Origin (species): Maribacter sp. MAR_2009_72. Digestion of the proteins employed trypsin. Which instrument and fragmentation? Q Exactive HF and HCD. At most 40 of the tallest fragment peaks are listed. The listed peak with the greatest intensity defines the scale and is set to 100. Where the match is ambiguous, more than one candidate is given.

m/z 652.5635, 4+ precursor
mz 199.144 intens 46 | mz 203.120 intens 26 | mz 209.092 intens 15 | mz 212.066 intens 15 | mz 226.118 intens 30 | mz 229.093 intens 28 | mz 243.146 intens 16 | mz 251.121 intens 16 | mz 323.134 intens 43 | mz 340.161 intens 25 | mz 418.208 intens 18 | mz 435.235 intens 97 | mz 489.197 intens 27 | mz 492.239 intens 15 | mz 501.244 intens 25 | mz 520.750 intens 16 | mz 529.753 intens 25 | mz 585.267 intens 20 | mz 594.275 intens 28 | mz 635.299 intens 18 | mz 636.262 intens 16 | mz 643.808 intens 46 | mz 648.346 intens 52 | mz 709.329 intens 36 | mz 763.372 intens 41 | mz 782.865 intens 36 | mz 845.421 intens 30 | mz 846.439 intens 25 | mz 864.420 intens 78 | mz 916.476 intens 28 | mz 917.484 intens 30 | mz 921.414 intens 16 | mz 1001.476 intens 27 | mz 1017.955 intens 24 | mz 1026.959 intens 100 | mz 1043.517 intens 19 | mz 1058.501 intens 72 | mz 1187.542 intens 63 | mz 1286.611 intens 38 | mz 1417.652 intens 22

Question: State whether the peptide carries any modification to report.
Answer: Negative.

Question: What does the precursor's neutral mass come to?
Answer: Evaluating 4 × (m/z − 1.00728) gives 2606.225 Da.

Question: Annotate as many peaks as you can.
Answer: 1026.959 is y17 2+; 435.235 is y3; 864.420 is y7; 1058.501 is y9; 1187.542 is y10; 648.346 is y5; 643.808 is y11 2+; 199.144 is b2; 763.372 is y6; 1286.611 is y11; 709.329 is y12 2+; 782.865 is y13 2+; 594.275 is y10 2+; 229.093 is int. NN; 489.197 is int. PDFE; 1001.476 is y8; 529.753 is y9 2+; 501.244 is y8 2+; 1017.955 is y17-H2O 2+; 1417.652 is y12; 585.267 is y10-H2O 2+; 1043.517 is b9; 635.299 is y11-NH3 2+; 418.208 is y3-NH3; 636.262 is int. PDFEF; 520.750 is y9-H2O 2+; 243.146 is int. NK; 492.239 is y8-H2O 2+

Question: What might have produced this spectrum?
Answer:
- VVNNKPDFEFMVEGHTDNVPYR [near certain]

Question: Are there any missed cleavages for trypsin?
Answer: None were missed.

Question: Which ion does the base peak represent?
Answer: m/z 1026.959 is labelled y17 2+, which refers to the last 17 residues (PDFEFMVEGHTDNVPYR), charge 2+.

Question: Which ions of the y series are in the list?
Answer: y3, y5, y6, y7, y8, y9, y10, y11, y12, y13 and y17.